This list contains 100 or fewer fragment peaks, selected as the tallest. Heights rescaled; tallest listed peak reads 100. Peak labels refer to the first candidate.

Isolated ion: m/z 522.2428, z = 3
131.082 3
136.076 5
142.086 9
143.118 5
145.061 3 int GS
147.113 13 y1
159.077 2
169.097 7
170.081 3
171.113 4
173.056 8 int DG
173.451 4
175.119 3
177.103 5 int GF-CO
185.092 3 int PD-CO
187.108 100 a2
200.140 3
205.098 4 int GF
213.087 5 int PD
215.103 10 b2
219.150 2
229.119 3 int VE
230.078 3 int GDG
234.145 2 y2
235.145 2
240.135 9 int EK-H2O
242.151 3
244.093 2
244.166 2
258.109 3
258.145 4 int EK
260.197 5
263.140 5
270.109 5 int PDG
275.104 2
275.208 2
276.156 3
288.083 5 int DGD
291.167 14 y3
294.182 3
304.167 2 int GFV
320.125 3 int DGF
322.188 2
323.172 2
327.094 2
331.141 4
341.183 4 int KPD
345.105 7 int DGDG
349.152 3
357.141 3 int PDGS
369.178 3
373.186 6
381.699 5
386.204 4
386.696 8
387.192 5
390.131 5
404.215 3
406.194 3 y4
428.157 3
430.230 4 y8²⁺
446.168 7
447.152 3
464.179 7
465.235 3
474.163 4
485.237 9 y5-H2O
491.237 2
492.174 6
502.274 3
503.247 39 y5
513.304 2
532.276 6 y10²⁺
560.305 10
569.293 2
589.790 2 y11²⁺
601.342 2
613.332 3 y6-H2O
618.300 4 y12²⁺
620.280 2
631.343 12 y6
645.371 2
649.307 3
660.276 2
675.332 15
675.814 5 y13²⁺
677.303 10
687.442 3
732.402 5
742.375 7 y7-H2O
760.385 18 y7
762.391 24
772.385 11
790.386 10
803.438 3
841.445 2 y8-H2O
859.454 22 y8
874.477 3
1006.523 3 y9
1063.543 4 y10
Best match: DVDGDGFVEKPDGSK, 99%
Chemical formula: C66H101N17O27; Protein match: ABC transporter, substrate-binding protein, family 5 (HMPREF0397_1636, D5REK1)
Further peaks fit a co-eluting peptide: GNYREGLPDGVQEK [z=3] - y2 276.16, y3 404.22, b4 491.24, y5 560.31, b5 620.28, y6 675.33, b6 677.30, y7 772.39, b7 790.39

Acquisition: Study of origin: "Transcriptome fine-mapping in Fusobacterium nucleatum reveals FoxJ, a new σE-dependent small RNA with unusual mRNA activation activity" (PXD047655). Sample origin: Fusobacterium nucleatum subsp. nucleatum ATCC 23726. Recorded for this sample: strain: ATCC 23726; material: cells; genome: NZ_CP028109.1. Peptides were generated by digestion with trypsin. These are HCD spectra acquired on Orbitrap Fusion.